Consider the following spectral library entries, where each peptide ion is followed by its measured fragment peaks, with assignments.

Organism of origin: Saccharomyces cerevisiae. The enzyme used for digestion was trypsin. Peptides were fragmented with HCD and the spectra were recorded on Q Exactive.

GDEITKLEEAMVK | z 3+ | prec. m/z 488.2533
<101.071, 0.17>
<102.055, 0.35> = immonium E
<104.053, 0.07> = immonium M
<127.050, 0.98>
<129.102, 1.00> = y1-H2O
<130.086, 0.21> = y1-NH3
<145.061, 0.31> = a2
<147.113, 0.37> = y1
<173.056, 0.59> = b2
<187.144, 0.06> = int. IT-CO
<197.128, 0.17> = int. IT-H2O
<212.139, 0.09> = int. TK-H2O
<215.139, 0.27> = int. IT
<217.082, 0.12> = int. DE-CO
<230.150, 0.34> = int. TK
<243.133, 0.08> = int. EI
<245.076, 0.10> = int. DE
<246.181, 0.20> = y2
<284.087, 0.06> = b3-H2O
<302.098, 0.20> = b3
<343.234, 0.09> = int. ITK
<351.166, 0.09>
<369.177, 0.13>
<377.221, 0.10> = y3
<448.258, 0.17> = y4
<465.752, 0.06> = y8-NH3(2+)
<472.277, 0.06> = int. EITK
<474.265, 0.27> = y8(2+)
<515.780, 0.05> = y9-H2O(2+)
<524.789, 0.42> = y9(2+)
<567.353, 0.06>
<577.300, 0.19> = y5
<581.329, 0.15> = y10(2+)
<636.847, 0.14> = y11-H2O(2+)
<645.853, 0.09> = y11(2+)
<688.333, 0.06> = y6-H2O
<706.343, 0.28> = y6
<819.427, 0.57> = y7
<947.519, 0.12> = y8
<1048.569, 0.08> = y9
Match confidence: near certain, 99%

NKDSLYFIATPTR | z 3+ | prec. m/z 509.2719
<110.071, 0.11>
<120.081, 0.95> = immonium F
<129.102, 0.18>
<130.065, 0.11>
<136.075, 0.60> = immonium Y
<147.112, 0.04>
<157.134, 0.04>
<159.091, 0.07>
<175.118, 0.19> = y1
<187.144, 0.56>
<215.138, 0.11>
<233.164, 0.11>
<242.971, 0.06>
<274.118, 0.10>
<322.187, 0.07>
<323.189, 0.12>
<356.192, 0.17> = y3-NH3
<373.220, 0.29> = y3
<411.114, 0.04>
<411.244, 0.09>
<468.803, 0.07>
<474.266, 0.39> = y4
<489.276, 0.27>
<527.291, 0.19> = y5-H2O
<545.303, 1.00> = y5
<558.289, 0.20> = b5
<570.780, 0.07>
<588.343, 0.14>
<599.287, 0.06>
<647.348, 0.13>
<655.837, 0.06>
<658.389, 0.34> = y6
<659.384, 0.12>
<703.343, 0.07> = b6-H2O
<716.275, 0.11>
<721.347, 0.27> = b6
<774.419, 0.07>
<805.466, 0.13> = y7
<868.414, 0.28> = b7
<1003.491, 0.11>
Match confidence: near certain, 99%